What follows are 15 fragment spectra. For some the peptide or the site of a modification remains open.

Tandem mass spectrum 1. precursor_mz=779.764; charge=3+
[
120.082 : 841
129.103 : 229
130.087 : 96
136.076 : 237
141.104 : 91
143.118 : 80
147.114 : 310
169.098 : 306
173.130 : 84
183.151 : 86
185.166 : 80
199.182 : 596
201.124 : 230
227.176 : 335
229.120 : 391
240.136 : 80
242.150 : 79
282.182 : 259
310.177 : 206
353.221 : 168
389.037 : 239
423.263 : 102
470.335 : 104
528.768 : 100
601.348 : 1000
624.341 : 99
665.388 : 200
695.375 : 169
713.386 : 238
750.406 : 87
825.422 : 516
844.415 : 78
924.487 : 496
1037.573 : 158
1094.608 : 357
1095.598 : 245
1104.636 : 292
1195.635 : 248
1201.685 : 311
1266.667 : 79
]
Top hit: IIPAIATSTAMATGLVC(cam)LELYK via the M+1 peak [99%]
Ion assignments:
[
120.082 : 841 [unassigned]
129.103 : 229 [y1-H2O]
130.087 : 96 [y1-NH3]
136.076 : 237 [imm Y]
141.104 : 91 [unassigned]
143.118 : 80 [unassigned]
147.114 : 310 [y1]
169.098 : 306 [unassigned]
173.130 : 84 [unassigned]
183.151 : 86 [unassigned]
185.166 : 80 [unassigned]
199.182 : 596 [a2]
201.124 : 230 [unassigned]
227.176 : 335 [b2]
229.120 : 391 [unassigned]
240.136 : 80 [unassigned]
242.150 : 79 [unassigned]
282.182 : 259 [internal IPA]
310.177 : 206 [y2]
353.221 : 168 [internal PAIA]
389.037 : 239 [unassigned]
423.263 : 102 [y3]
470.335 : 104 [unassigned]
528.768 : 100 [unassigned]
601.348 : 1000 [unassigned]
624.341 : 99 [unassigned]
665.388 : 200 [y5]
695.375 : 169 [unassigned]
713.386 : 238 [unassigned]
750.406 : 87 [unassigned]
825.422 : 516 [y6]
844.415 : 78 [unassigned]
924.487 : 496 [y7]
1037.573 : 158 [y8]
1094.608 : 357 [y9]
1095.598 : 245 [unassigned]
1104.636 : 292 [unassigned]
1195.635 : 248 [y10]
1201.685 : 311 [unassigned]
1266.667 : 79 [y11]
]

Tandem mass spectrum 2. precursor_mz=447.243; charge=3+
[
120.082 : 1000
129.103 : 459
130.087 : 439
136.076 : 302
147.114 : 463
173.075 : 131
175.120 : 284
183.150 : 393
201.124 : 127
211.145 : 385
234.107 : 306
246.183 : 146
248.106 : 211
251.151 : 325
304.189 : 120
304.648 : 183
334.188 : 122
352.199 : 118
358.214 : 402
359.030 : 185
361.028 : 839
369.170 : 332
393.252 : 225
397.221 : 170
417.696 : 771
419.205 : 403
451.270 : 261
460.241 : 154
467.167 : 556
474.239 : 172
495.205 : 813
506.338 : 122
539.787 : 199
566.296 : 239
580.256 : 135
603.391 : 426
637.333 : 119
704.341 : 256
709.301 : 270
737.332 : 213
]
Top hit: M(ox)VE(-h2o)HLEPLFVK [85%]
Ion assignments:
[
120.082 : 1000 [imm F]
129.103 : 459 [y1-H2O]
130.087 : 439 [y1-NH3]
136.076 : 302 [unassigned]
147.114 : 463 [y1]
173.075 : 131 [unassigned]
175.120 : 284 [unassigned]
183.150 : 393 [internal PL-CO]
201.124 : 127 [unassigned]
211.145 : 385 [internal PL]
234.107 : 306 [unassigned]
246.183 : 146 [y2]
248.106 : 211 [b4++]
251.151 : 325 [internal HL]
304.189 : 120 [unassigned]
304.648 : 183 [b5++]
334.188 : 122 [unassigned]
352.199 : 118 [unassigned]
358.214 : 402 [internal PLF]
359.030 : 185 [unassigned]
361.028 : 839 [unassigned]
369.170 : 332 [b6++]
393.252 : 225 [y3]
397.221 : 170 [unassigned]
417.696 : 771 [b7++]
419.205 : 403 [unassigned]
451.270 : 261 [unassigned]
460.241 : 154 [unassigned]
467.167 : 556 [unassigned]
474.239 : 172 [b8++]
495.205 : 813 [b4]
506.338 : 122 [y4]
539.787 : 199 [unassigned]
566.296 : 239 [unassigned]
580.256 : 135 [unassigned]
603.391 : 426 [y5]
637.333 : 119 [unassigned]
704.341 : 256 [unassigned]
709.301 : 270 [unassigned]
737.332 : 213 [b6]
]

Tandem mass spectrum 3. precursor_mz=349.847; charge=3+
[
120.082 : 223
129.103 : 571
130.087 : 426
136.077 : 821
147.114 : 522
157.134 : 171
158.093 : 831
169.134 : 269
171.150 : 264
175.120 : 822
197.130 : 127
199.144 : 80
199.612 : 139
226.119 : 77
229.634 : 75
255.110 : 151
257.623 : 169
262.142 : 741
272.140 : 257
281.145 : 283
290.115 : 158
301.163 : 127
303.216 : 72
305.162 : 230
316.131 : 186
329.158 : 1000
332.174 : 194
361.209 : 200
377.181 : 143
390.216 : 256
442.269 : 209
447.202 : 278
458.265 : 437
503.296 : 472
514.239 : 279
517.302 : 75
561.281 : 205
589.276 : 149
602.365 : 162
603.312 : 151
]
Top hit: DRGPYPVDK via the M+1 peak [90%]
Ion assignments:
[
120.082 : 223 [unassigned]
129.103 : 571 [y1-H2O]
130.087 : 426 [y1-NH3]
136.077 : 821 [imm Y]
147.114 : 522 [y1]
157.134 : 171 [unassigned]
158.093 : 831 [unassigned]
169.134 : 269 [internal PV-CO]
171.150 : 264 [unassigned]
175.120 : 822 [unassigned]
197.130 : 127 [internal PV]
199.144 : 80 [unassigned]
199.612 : 139 [unassigned]
226.119 : 77 [unassigned]
229.634 : 75 [y4++]
255.110 : 151 [b2-NH3]
257.623 : 169 [unassigned]
262.142 : 741 [y2]
272.140 : 257 [b2]
281.145 : 283 [unassigned]
290.115 : 158 [unassigned]
301.163 : 127 [a3]
303.216 : 72 [unassigned]
305.162 : 230 [unassigned]
316.131 : 186 [unassigned]
329.158 : 1000 [b3]
332.174 : 194 [unassigned]
361.209 : 200 [y3]
377.181 : 143 [unassigned]
390.216 : 256 [unassigned]
442.269 : 209 [unassigned]
447.202 : 278 [unassigned]
458.265 : 437 [y4]
503.296 : 472 [unassigned]
514.239 : 279 [unassigned]
517.302 : 75 [unassigned]
561.281 : 205 [a5]
589.276 : 149 [b5]
602.365 : 162 [unassigned]
603.312 : 151 [y5-H2O]
]

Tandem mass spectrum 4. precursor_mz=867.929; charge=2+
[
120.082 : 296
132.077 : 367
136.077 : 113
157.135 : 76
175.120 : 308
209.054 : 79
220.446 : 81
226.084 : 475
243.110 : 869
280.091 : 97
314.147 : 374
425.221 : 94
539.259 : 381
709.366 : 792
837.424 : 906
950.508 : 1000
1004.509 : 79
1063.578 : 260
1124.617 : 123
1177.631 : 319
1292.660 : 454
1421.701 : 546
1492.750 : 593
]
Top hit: NQAEDNLLQGLNSYR [99%]
Ion assignments:
[
120.082 : 296 [unassigned]
132.077 : 367 [unassigned]
136.077 : 113 [imm Y]
157.135 : 76 [unassigned]
175.120 : 308 [y1]
209.054 : 79 [unassigned]
220.446 : 81 [unassigned]
226.084 : 475 [b2-NH3]
243.110 : 869 [b2]
280.091 : 97 [unassigned]
314.147 : 374 [b3]
425.221 : 94 [y3]
539.259 : 381 [y4]
709.366 : 792 [y6]
837.424 : 906 [y7]
950.508 : 1000 [y8]
1004.509 : 79 [unassigned]
1063.578 : 260 [y9]
1124.617 : 123 [unassigned]
1177.631 : 319 [y10]
1292.660 : 454 [y11]
1421.701 : 546 [y12]
1492.750 : 593 [y13]
]

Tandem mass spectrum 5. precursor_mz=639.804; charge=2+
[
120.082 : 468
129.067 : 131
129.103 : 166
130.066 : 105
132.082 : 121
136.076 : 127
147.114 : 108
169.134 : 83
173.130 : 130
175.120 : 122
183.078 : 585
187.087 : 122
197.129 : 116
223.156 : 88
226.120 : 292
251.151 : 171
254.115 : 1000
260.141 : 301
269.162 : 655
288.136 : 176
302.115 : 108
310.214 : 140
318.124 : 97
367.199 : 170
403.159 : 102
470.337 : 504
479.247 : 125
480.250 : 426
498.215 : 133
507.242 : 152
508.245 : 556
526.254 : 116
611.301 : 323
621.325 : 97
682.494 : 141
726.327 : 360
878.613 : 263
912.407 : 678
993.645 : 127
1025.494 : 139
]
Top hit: (fo)-GPALWDIYC(cam)R [85%]
Ion assignments:
[
120.082 : 468 [unassigned]
129.067 : 131 [unassigned]
129.103 : 166 [unassigned]
130.066 : 105 [unassigned]
132.082 : 121 [unassigned]
136.076 : 127 [imm Y]
147.114 : 108 [unassigned]
169.134 : 83 [unassigned]
173.130 : 130 [unassigned]
175.120 : 122 [y1]
183.078 : 585 [b2]
187.087 : 122 [unassigned]
197.129 : 116 [unassigned]
223.156 : 88 [unassigned]
226.120 : 292 [a3]
251.151 : 171 [unassigned]
254.115 : 1000 [b3]
260.141 : 301 [unassigned]
269.162 : 655 [unassigned]
288.136 : 176 [unassigned]
302.115 : 108 [internal WD]
310.214 : 140 [unassigned]
318.124 : 97 [y2-NH3]
367.199 : 170 [b4]
403.159 : 102 [unassigned]
470.337 : 504 [unassigned]
479.247 : 125 [unassigned]
480.250 : 426 [unassigned]
498.215 : 133 [y3]
507.242 : 152 [unassigned]
508.245 : 556 [unassigned]
526.254 : 116 [unassigned]
611.301 : 323 [y4]
621.325 : 97 [unassigned]
682.494 : 141 [unassigned]
726.327 : 360 [y5]
878.613 : 263 [unassigned]
912.407 : 678 [y6]
993.645 : 127 [unassigned]
1025.494 : 139 [y7]
]

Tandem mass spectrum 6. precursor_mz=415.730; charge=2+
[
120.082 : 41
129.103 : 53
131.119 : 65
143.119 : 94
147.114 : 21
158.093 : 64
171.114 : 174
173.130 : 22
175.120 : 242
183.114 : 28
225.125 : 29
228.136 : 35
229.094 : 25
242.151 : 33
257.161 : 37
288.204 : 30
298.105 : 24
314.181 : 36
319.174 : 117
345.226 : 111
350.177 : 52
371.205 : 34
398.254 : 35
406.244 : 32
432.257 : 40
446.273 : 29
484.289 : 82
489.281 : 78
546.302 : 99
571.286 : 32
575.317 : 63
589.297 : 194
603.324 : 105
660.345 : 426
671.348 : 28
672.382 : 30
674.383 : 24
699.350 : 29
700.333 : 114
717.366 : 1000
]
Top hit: LGGGGGLGSR [99%]
Ion assignments:
[
120.082 : 41 [unassigned]
129.103 : 53 [unassigned]
131.119 : 65 [unassigned]
143.119 : 94 [a2]
147.114 : 21 [unassigned]
158.093 : 64 [y1-NH3]
171.114 : 174 [b2]
173.130 : 22 [unassigned]
175.120 : 242 [y1]
183.114 : 28 [unassigned]
225.125 : 29 [unassigned]
228.136 : 35 [b3]
229.094 : 25 [internal GGGG]
242.151 : 33 [unassigned]
257.161 : 37 [unassigned]
288.204 : 30 [unassigned]
298.105 : 24 [unassigned]
314.181 : 36 [unassigned]
319.174 : 117 [y3]
345.226 : 111 [unassigned]
350.177 : 52 [unassigned]
371.205 : 34 [unassigned]
398.254 : 35 [unassigned]
406.244 : 32 [unassigned]
432.257 : 40 [y4]
446.273 : 29 [unassigned]
484.289 : 82 [unassigned]
489.281 : 78 [y5]
546.302 : 99 [y6]
571.286 : 32 [unassigned]
575.317 : 63 [unassigned]
589.297 : 194 [unassigned]
603.324 : 105 [y7]
660.345 : 426 [y8]
671.348 : 28 [unassigned]
672.382 : 30 [unassigned]
674.383 : 24 [unassigned]
699.350 : 29 [y9-H2O]
700.333 : 114 [unassigned]
717.366 : 1000 [y9]
]

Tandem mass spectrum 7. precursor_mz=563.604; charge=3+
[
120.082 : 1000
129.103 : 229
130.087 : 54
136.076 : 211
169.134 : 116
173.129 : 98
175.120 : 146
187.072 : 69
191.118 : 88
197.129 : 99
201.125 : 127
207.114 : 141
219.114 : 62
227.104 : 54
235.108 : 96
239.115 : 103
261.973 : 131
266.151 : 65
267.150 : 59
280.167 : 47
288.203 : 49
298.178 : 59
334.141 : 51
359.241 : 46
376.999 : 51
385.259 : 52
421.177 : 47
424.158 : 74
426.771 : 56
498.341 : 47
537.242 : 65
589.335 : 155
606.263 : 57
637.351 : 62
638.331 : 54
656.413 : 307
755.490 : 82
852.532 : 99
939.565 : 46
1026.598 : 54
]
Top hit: HN(deam)GNISFDDVTEIAR [70%] or HNGN(deam)ISFDDVTEIAR [10%]
Ion assignments (best match):
[
120.082 : 1000 [imm F]
129.103 : 229 [unassigned]
130.087 : 54 [unassigned]
136.076 : 211 [unassigned]
169.134 : 116 [unassigned]
173.129 : 98 [unassigned]
175.120 : 146 [y1]
187.072 : 69 [unassigned]
191.118 : 88 [unassigned]
197.129 : 99 [unassigned]
201.125 : 127 [unassigned]
207.114 : 141 [unassigned]
219.114 : 62 [unassigned]
227.104 : 54 [unassigned]
235.108 : 96 [unassigned]
239.115 : 103 [unassigned]
261.973 : 131 [unassigned]
266.151 : 65 [unassigned]
267.150 : 59 [unassigned]
280.167 : 47 [unassigned]
288.203 : 49 [unassigned]
298.178 : 59 [unassigned]
334.141 : 51 [unassigned]
359.241 : 46 [y3]
376.999 : 51 [unassigned]
385.259 : 52 [unassigned]
421.177 : 47 [unassigned]
424.158 : 74 [b4]
426.771 : 56 [unassigned]
498.341 : 47 [unassigned]
537.242 : 65 [b5]
589.335 : 155 [y5]
606.263 : 57 [b6-H2O]
637.351 : 62 [unassigned]
638.331 : 54 [unassigned]
656.413 : 307 [unassigned]
755.490 : 82 [unassigned]
852.532 : 99 [unassigned]
939.565 : 46 [unassigned]
1026.598 : 54 [unassigned]
]

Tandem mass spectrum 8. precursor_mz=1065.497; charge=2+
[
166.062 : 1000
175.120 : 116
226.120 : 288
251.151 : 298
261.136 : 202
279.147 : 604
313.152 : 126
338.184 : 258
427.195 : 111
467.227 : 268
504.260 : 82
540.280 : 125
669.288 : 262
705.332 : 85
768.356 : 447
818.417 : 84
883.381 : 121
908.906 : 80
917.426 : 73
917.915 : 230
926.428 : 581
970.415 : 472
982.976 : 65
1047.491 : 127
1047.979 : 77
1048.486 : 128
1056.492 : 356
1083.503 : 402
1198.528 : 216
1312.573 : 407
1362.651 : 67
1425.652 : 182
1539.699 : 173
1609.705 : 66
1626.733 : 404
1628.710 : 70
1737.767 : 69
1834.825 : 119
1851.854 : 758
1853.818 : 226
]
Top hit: (fo)-HLPQSNLNDISDVSDEYR [90%]
Ion assignments:
[
166.062 : 1000 [b1]
175.120 : 116 [y1]
226.120 : 288 [internal PQ]
251.151 : 298 [a2]
261.136 : 202 [b2-H2O]
279.147 : 604 [b2]
313.152 : 126 [internal PQS]
338.184 : 258 [y2]
427.195 : 111 [internal PQSN]
467.227 : 268 [y3]
504.260 : 82 [b4]
540.280 : 125 [internal PQSNL]
669.288 : 262 [y5]
705.332 : 85 [b6]
768.356 : 447 [y6]
818.417 : 84 [b7]
883.381 : 121 [y7]
908.906 : 80 [unassigned]
917.426 : 73 [y16-H2O++]
917.915 : 230 [y16-NH3++]
926.428 : 581 [y16++]
970.415 : 472 [y8]
982.976 : 65 [y17++]
1047.491 : 127 [b9]
1047.979 : 77 [unassigned]
1048.486 : 128 [b9 isotope]
1056.492 : 356 [prec-H2O++]
1083.503 : 402 [y9]
1198.528 : 216 [y10]
1312.573 : 407 [y11]
1362.651 : 67 [unassigned]
1425.652 : 182 [y12]
1539.699 : 173 [y13]
1609.705 : 66 [y14-NH3]
1626.733 : 404 [y14]
1628.710 : 70 [unassigned]
1737.767 : 69 [y15-NH3]
1834.825 : 119 [y16-NH3]
1851.854 : 758 [y16]
1853.818 : 226 [unassigned]
]

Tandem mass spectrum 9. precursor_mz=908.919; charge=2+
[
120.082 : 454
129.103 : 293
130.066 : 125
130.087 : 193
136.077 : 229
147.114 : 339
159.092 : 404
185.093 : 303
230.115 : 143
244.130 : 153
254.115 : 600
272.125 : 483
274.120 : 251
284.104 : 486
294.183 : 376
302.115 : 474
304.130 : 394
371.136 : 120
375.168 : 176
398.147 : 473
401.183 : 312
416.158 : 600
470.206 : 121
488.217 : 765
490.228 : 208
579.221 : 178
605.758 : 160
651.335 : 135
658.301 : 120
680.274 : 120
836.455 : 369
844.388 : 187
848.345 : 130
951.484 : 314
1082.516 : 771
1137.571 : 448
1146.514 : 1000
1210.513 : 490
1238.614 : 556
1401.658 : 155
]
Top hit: (fo)-SWNYTWDGKEEVFK [75%] or S(fo)WNYTWDGKEEVFK [15%]
Ion assignments (best match):
[
120.082 : 454 [imm F]
129.103 : 293 [y1-H2O]
130.066 : 125 [unassigned]
130.087 : 193 [y1-NH3]
136.077 : 229 [imm Y]
147.114 : 339 [y1]
159.092 : 404 [imm W]
185.093 : 303 [unassigned]
230.115 : 143 [unassigned]
244.130 : 153 [unassigned]
254.115 : 600 [unassigned]
272.125 : 483 [unassigned]
274.120 : 251 [a2]
284.104 : 486 [b2-H2O]
294.183 : 376 [y2]
302.115 : 474 [b2]
304.130 : 394 [unassigned]
371.136 : 120 [unassigned]
375.168 : 176 [unassigned]
398.147 : 473 [b3-H2O]
401.183 : 312 [unassigned]
416.158 : 600 [b3]
470.206 : 121 [unassigned]
488.217 : 765 [unassigned]
490.228 : 208 [unassigned]
579.221 : 178 [b4]
605.758 : 160 [unassigned]
651.335 : 135 [y5]
658.301 : 120 [unassigned]
680.274 : 120 [b5]
836.455 : 369 [y7]
844.388 : 187 [unassigned]
848.345 : 130 [b6-H2O]
951.484 : 314 [y8]
1082.516 : 771 [unassigned]
1137.571 : 448 [y9]
1146.514 : 1000 [unassigned]
1210.513 : 490 [unassigned]
1238.614 : 556 [y10]
1401.658 : 155 [y11]
]

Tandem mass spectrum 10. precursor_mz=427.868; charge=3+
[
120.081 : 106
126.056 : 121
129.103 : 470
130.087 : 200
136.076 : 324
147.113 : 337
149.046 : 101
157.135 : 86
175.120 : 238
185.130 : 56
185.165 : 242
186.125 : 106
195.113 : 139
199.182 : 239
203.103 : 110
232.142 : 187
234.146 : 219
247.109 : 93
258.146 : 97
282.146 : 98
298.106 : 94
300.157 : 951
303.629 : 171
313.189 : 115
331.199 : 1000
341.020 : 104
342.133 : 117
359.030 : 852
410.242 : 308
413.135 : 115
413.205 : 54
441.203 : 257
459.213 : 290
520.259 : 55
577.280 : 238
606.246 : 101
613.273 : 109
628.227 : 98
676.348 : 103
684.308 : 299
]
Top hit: (fo)-HHGVM(ox)VGMNQK [85%]
Ion assignments:
[
120.081 : 106 [unassigned]
126.056 : 121 [unassigned]
129.103 : 470 [y1-H2O]
130.087 : 200 [y1-NH3]
136.076 : 324 [unassigned]
147.113 : 337 [y1]
149.046 : 101 [unassigned]
157.135 : 86 [unassigned]
175.120 : 238 [unassigned]
185.130 : 56 [unassigned]
185.165 : 242 [unassigned]
186.125 : 106 [unassigned]
195.113 : 139 [y3++]
199.182 : 239 [unassigned]
203.103 : 110 [unassigned]
232.142 : 187 [unassigned]
234.146 : 219 [unassigned]
247.109 : 93 [unassigned]
258.146 : 97 [y2-NH3]
282.146 : 98 [unassigned]
298.106 : 94 [unassigned]
300.157 : 951 [unassigned]
303.629 : 171 [b5++]
313.189 : 115 [unassigned]
331.199 : 1000 [unassigned]
341.020 : 104 [unassigned]
342.133 : 117 [b3-H2O]
359.030 : 852 [unassigned]
410.242 : 308 [unassigned]
413.135 : 115 [unassigned]
413.205 : 54 [unassigned]
441.203 : 257 [b4-H2O]
459.213 : 290 [b4]
520.259 : 55 [y4]
577.280 : 238 [y5]
606.246 : 101 [b5]
613.273 : 109 [unassigned]
628.227 : 98 [unassigned]
676.348 : 103 [y6]
684.308 : 299 [unassigned]
]

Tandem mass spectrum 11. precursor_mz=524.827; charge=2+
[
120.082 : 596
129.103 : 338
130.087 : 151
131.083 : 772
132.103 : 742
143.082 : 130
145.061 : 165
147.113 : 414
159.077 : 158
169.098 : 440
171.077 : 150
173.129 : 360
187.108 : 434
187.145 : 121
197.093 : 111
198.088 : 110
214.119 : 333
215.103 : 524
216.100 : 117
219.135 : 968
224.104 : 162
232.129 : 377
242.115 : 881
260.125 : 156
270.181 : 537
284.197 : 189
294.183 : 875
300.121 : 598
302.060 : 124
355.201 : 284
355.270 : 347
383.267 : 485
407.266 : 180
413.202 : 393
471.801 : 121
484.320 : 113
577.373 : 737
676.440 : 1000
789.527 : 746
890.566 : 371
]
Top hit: GTTIVGLIFK [99%]
Ion assignments:
[
120.082 : 596 [imm F]
129.103 : 338 [y1-H2O]
130.087 : 151 [y1-NH3]
131.083 : 772 [a2]
132.103 : 742 [unassigned]
143.082 : 130 [unassigned]
145.061 : 165 [unassigned]
147.113 : 414 [y1]
159.077 : 158 [b2]
169.098 : 440 [unassigned]
171.077 : 150 [unassigned]
173.129 : 360 [unassigned]
187.108 : 434 [unassigned]
187.145 : 121 [unassigned]
197.093 : 111 [unassigned]
198.088 : 110 [unassigned]
214.119 : 333 [unassigned]
215.103 : 524 [unassigned]
216.100 : 117 [unassigned]
219.135 : 968 [unassigned]
224.104 : 162 [unassigned]
232.129 : 377 [a3]
242.115 : 881 [b3-H2O]
260.125 : 156 [b3]
270.181 : 537 [internal IVG]
284.197 : 189 [internal GLI]
294.183 : 875 [y2]
300.121 : 598 [unassigned]
302.060 : 124 [unassigned]
355.201 : 284 [b4-H2O]
355.270 : 347 [unassigned]
383.267 : 485 [internal IVGL]
407.266 : 180 [y3]
413.202 : 393 [unassigned]
471.801 : 121 [unassigned]
484.320 : 113 [unassigned]
577.373 : 737 [y5]
676.440 : 1000 [y6]
789.527 : 746 [y7]
890.566 : 371 [y8]
]

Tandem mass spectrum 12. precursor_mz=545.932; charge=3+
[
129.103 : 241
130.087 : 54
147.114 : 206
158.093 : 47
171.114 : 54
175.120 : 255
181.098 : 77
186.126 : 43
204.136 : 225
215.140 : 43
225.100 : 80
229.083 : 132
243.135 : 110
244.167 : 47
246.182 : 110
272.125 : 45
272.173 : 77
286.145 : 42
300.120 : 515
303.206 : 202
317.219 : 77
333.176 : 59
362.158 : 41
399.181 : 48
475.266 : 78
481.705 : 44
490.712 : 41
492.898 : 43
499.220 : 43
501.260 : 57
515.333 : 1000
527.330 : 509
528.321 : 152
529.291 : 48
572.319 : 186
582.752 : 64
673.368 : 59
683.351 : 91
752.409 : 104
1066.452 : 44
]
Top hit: AAVAEKETTEEGSGEK [60%]
Ion assignments:
[
129.103 : 241 [y1-H2O]
130.087 : 54 [y1-NH3]
147.114 : 206 [y1]
158.093 : 47 [unassigned]
171.114 : 54 [unassigned]
175.120 : 255 [unassigned]
181.098 : 77 [unassigned]
186.126 : 43 [unassigned]
204.136 : 225 [unassigned]
215.140 : 43 [unassigned]
225.100 : 80 [unassigned]
229.083 : 132 [unassigned]
243.135 : 110 [unassigned]
244.167 : 47 [unassigned]
246.182 : 110 [unassigned]
272.125 : 45 [unassigned]
272.173 : 77 [unassigned]
286.145 : 42 [unassigned]
300.120 : 515 [unassigned]
303.206 : 202 [unassigned]
317.219 : 77 [unassigned]
333.176 : 59 [y3]
362.158 : 41 [unassigned]
399.181 : 48 [unassigned]
475.266 : 78 [unassigned]
481.705 : 44 [unassigned]
490.712 : 41 [unassigned]
492.898 : 43 [unassigned]
499.220 : 43 [unassigned]
501.260 : 57 [unassigned]
515.333 : 1000 [unassigned]
527.330 : 509 [unassigned]
528.321 : 152 [unassigned]
529.291 : 48 [unassigned]
572.319 : 186 [unassigned]
582.752 : 64 [unassigned]
673.368 : 59 [unassigned]
683.351 : 91 [unassigned]
752.409 : 104 [unassigned]
1066.452 : 44 [y10]
]

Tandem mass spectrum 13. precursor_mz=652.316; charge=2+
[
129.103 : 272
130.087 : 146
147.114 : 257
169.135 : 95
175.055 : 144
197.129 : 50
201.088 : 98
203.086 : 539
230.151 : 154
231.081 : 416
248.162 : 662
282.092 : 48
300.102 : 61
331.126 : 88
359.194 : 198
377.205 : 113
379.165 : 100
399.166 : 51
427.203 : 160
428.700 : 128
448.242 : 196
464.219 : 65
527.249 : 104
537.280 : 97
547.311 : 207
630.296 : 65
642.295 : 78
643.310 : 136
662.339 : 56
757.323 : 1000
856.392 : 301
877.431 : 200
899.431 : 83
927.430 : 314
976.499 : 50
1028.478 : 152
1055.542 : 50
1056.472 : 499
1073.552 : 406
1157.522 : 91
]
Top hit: M(ox)T(-h2o)PVSQDVAETK [90%]
Ion assignments:
[
129.103 : 272 [y1-H2O]
130.087 : 146 [y1-NH3]
147.114 : 257 [y1]
169.135 : 95 [internal PV-CO]
175.055 : 144 [unassigned]
197.129 : 50 [internal PV]
201.088 : 98 [internal AE]
203.086 : 539 [a2]
230.151 : 154 [y2-H2O]
231.081 : 416 [b2]
248.162 : 662 [y2]
282.092 : 48 [unassigned]
300.102 : 61 [unassigned]
331.126 : 88 [internal SQD]
359.194 : 198 [y3-H2O]
377.205 : 113 [y3]
379.165 : 100 [unassigned]
399.166 : 51 [unassigned]
427.203 : 160 [b4]
428.700 : 128 [unassigned]
448.242 : 196 [y4]
464.219 : 65 [unassigned]
527.249 : 104 [internal PVSQD]
537.280 : 97 [y10++]
547.311 : 207 [y5]
630.296 : 65 [unassigned]
642.295 : 78 [b6]
643.310 : 136 [prec-H2O++]
662.339 : 56 [y6]
757.323 : 1000 [b7]
856.392 : 301 [b8]
877.431 : 200 [y8]
899.431 : 83 [a9]
927.430 : 314 [b9]
976.499 : 50 [y9]
1028.478 : 152 [a10]
1055.542 : 50 [y10-H2O]
1056.472 : 499 [b10]
1073.552 : 406 [y10]
1157.522 : 91 [b11]
]

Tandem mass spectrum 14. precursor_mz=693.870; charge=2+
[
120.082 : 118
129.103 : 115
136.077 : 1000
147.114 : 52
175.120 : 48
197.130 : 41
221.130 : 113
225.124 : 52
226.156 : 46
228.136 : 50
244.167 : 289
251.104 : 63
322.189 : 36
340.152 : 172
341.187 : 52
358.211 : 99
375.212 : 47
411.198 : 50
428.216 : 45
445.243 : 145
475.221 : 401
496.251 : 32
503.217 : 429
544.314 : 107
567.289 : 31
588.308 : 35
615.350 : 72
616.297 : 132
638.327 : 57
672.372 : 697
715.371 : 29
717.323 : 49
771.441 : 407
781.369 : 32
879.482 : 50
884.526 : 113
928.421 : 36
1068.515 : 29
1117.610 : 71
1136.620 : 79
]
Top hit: (pyro)-ELDYLVGAVSNPK [75%]
Ion assignments:
[
120.082 : 118 [unassigned]
129.103 : 115 [y1-H2O]
136.077 : 1000 [imm Y]
147.114 : 52 [y1]
175.120 : 48 [unassigned]
197.130 : 41 [a2]
221.130 : 113 [unassigned]
225.124 : 52 [b2]
226.156 : 46 [y2-H2O]
228.136 : 50 [internal VGA]
244.167 : 289 [y2]
251.104 : 63 [unassigned]
322.189 : 36 [unassigned]
340.152 : 172 [b3]
341.187 : 52 [y3-NH3]
358.211 : 99 [y3]
375.212 : 47 [unassigned]
411.198 : 50 [unassigned]
428.216 : 45 [y4-NH3]
445.243 : 145 [y4]
475.221 : 401 [a4]
496.251 : 32 [unassigned]
503.217 : 429 [b4]
544.314 : 107 [y5]
567.289 : 31 [unassigned]
588.308 : 35 [a5]
615.350 : 72 [y6]
616.297 : 132 [b5]
638.327 : 57 [unassigned]
672.372 : 697 [y7]
715.371 : 29 [b6]
717.323 : 49 [unassigned]
771.441 : 407 [y8]
781.369 : 32 [unassigned]
879.482 : 50 [unassigned]
884.526 : 113 [y9]
928.421 : 36 [unassigned]
1068.515 : 29 [unassigned]
1117.610 : 71 [unassigned]
1136.620 : 79 [unassigned]
]

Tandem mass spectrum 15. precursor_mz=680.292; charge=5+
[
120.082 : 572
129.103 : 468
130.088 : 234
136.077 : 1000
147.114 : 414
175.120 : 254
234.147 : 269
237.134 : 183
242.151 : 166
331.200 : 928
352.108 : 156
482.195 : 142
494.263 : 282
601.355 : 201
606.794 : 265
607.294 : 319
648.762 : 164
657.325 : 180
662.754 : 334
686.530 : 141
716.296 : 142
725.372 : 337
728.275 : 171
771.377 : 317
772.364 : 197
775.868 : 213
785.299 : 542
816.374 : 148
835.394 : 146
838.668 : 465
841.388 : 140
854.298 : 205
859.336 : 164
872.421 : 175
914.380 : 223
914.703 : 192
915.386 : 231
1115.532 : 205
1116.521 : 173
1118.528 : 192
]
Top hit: C(pyrocam)AHHNNHHEGFMNFMHRDEEINYYPSK [70%]
Ion assignments:
[
120.082 : 572 [imm F]
129.103 : 468 [y1-H2O]
130.088 : 234 [y1-NH3]
136.077 : 1000 [imm Y]
147.114 : 414 [y1]
175.120 : 254 [unassigned]
234.147 : 269 [y2]
237.134 : 183 [unassigned]
242.151 : 166 [unassigned]
331.200 : 928 [y3]
352.108 : 156 [b3]
482.195 : 142 [unassigned]
494.263 : 282 [y4]
601.355 : 201 [unassigned]
606.794 : 265 [unassigned]
607.294 : 319 [unassigned]
648.762 : 164 [unassigned]
657.325 : 180 [y5]
662.754 : 334 [b11++]
686.530 : 141 [unassigned]
716.296 : 142 [unassigned]
725.372 : 337 [unassigned]
728.275 : 171 [b12++]
771.377 : 317 [y6]
772.364 : 197 [unassigned]
775.868 : 213 [y12++]
785.299 : 542 [b13++]
816.374 : 148 [unassigned]
835.394 : 146 [unassigned]
838.668 : 465 [b20+++]
841.388 : 140 [y13++]
854.298 : 205 [b7]
859.336 : 164 [unassigned]
872.421 : 175 [unassigned]
914.380 : 223 [b22+++]
914.703 : 192 [unassigned]
915.386 : 231 [unassigned]
1115.532 : 205 [unassigned]
1116.521 : 173 [unassigned]
1118.528 : 192 [unassigned]
]

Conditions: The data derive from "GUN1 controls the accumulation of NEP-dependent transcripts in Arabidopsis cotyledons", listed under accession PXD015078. Sample source (organism): Arabidopsis thaliana. The peptides result from digestion with trypsin. Mass spectrometer used: Q Exactive.